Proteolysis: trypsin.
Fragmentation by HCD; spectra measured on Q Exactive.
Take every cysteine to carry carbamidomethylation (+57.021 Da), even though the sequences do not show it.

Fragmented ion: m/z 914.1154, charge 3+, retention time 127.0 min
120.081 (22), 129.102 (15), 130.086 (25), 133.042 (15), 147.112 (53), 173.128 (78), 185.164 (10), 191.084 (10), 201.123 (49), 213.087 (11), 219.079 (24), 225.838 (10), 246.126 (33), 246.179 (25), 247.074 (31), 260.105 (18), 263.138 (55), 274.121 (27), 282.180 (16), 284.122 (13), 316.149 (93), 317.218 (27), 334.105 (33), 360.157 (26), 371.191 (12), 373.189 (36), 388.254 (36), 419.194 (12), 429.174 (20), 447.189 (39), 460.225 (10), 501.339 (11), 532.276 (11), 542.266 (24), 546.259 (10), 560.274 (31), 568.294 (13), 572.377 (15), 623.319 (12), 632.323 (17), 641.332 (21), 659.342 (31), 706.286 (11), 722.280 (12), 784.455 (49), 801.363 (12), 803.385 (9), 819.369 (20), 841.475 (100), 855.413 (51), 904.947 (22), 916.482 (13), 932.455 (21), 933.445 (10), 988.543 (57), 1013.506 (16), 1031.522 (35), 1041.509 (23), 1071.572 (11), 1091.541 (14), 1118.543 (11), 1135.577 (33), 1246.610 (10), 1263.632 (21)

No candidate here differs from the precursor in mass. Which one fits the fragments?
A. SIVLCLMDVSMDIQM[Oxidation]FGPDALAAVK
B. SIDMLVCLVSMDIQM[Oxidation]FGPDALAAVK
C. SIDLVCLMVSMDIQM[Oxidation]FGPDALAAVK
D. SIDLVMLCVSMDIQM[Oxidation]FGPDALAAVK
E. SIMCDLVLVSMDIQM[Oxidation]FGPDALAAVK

B fits best. b and y ions matched to peaks: 19 for A, 24 for B, 20 for C, 22 for D and 20 for E.

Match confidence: 99%
Interpreted peaks: 120.081 -> immonium F, 129.102 -> y1-18, 130.086 -> y1-17, 133.042 -> immonium C(cam), 147.112 -> y1, 173.128 -> a2, 191.084 -> int(SM-28), 201.123 -> b2, 213.087 -> int(PD), 219.079 -> int(SM), 246.126 -> int(CL-28), 246.179 -> y2, 247.074 -> int(DM), 260.105 -> int(VC), 274.121 -> int(CL), 284.122 -> int(PDA), 316.149 -> b3, 317.218 -> y3, 334.105 -> int(SMD), 360.157 -> int(IDM), 371.191 -> int(DALA), 373.189 -> int(LVC), 388.254 -> y4, 419.194 -> a4, 429.174 -> b4-18, 447.189 -> b4, 501.339 -> y5, 532.276 -> a5, 542.266 -> b5-18, 560.274 -> b5, 568.294 -> y11(2+), 572.377 -> y6, 623.319 -> y12-18(2+), 632.323 -> y12(2+), 641.332 -> b6-18, 659.342 -> b6, 784.455 -> y8, 801.363 -> b7-18, 803.385 -> y15-17(2+), 819.369 -> b7, 841.475 -> y9, 855.413 -> y16(2+), 904.947 -> y17(2+), 932.455 -> b8, 988.543 -> y10, 1013.506 -> b9-18, 1031.522 -> b9, 1041.509 -> y19(2+), 1135.577 -> y11, 1246.610 -> y12-17, 1263.632 -> y12